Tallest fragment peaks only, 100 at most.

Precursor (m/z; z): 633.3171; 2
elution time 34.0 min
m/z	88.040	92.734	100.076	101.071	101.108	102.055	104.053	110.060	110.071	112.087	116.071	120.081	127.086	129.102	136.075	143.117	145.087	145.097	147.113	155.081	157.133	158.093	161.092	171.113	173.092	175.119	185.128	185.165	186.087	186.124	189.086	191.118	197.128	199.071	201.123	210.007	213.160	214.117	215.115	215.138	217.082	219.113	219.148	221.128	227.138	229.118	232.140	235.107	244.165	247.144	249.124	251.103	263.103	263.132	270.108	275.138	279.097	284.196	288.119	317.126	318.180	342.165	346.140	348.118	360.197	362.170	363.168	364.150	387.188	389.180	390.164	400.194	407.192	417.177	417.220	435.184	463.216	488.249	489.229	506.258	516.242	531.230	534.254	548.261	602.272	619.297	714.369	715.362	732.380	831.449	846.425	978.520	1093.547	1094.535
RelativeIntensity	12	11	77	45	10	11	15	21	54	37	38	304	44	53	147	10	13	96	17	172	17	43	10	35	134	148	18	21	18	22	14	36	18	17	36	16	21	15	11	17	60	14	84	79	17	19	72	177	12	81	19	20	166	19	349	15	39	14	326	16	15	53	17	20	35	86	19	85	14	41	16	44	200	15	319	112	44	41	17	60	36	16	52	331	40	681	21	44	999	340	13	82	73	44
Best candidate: ATDFVLAMGQGR (very strong)
Modifications: none
Elemental formula: C54H88N16O17S
Monoisotopic mass: 1264.6234 Da
Matched intensity: 82%
Backbone bonds with an ion: 10 of 11
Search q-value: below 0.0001
Observed mass: 1264.620 Da
Identified fragments: 175.119 y1; 232.140 y2; 360.197 y3; 417.220 y4; 548.261 y5; 619.297 y6; 732.380 y7; 831.449 y8; 978.520 y9; 1093.547 y10; 173.092 b2; 288.119 b3; 435.184 b4; 534.254 b5; 158.093 y1-17; 215.115 y2-17; 400.194 y4-17; 531.230 y5-17; 602.272 y6-17; 155.081 b2-18; 270.108 b3-18; 417.177 b4-18; 516.242 b5-18; 145.097 a2; 407.192 a4; 506.258 a5; 157.133 internal-LA-28; 185.128 internal-LA; 185.165 internal-VL-28; 186.087 internal-GQ; 189.086 internal-TD-28; 199.071 internal-TD-18; 213.160 internal-VL; 217.082 internal-TD; 219.148 internal-FV-28; 235.107 internal-DF-28; 247.144 internal-FV; 263.103 internal-DF; 284.196 internal-VLA; 317.126 internal-MGQ; 346.140 internal-TDF-18; 362.170 internal-DFV; 364.150 internal-TDF; 463.216 internal-TDFV; 88.040 D immonium; 101.071 Q immonium; 104.053 M immonium; 112.087 R-17 immonium; 120.081 F immonium

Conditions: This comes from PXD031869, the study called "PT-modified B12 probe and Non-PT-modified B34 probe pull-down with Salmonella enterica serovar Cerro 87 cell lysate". Sample organism: Salmonella enterica subsp. enterica serovar Cerro. Experimental condition: strain: Cerro 87; material: cell lysate pull-down; medium: LB; treatment: PT-modified DNA probe B12 pull-down. Digest: trypsin. Which instrument? Q Exactive.